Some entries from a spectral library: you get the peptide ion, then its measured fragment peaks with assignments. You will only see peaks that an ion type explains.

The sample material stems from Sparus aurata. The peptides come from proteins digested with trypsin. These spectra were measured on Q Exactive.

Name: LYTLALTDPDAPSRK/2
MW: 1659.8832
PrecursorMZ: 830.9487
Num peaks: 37
129.102 7 y1-H2O
136.075 27 imm(Y)
147.112 4 y1
157.132 3 LA-CO internal
185.127 5 LA internal
187.143 9 TL-CO internal
215.138 10 TL internal
247.106 4 YT-H2O internal
249.158 28 a2
265.117 5 YT internal
268.164 4 TLA-H2O internal
277.153 26 b2
286.174 14 TLA internal
298.211 3 LAL internal
360.189 29 b3-H2O
378.200 33 b3
399.258 9 TLAL internal
449.237 11 YTLA internal
473.273 7 b4-H2O
487.296 12 y4
491.284 5 b4
534.326 6 a5
544.310 9 b5-H2O
558.332 49 y5
562.320 11 b5
657.392 3 b6-H2O
692.871 5 y13 2+
693.371 5 y13 2+ M+1
752.399 3 y7-H2O
753.389 4 y7-NH3
770.410 100 y7
885.437 14 y8
986.484 31 y9
1099.567 30 y10
1170.604 30 y11
1283.689 8 y12
1384.737 11 y13
Posterior probability: 0.99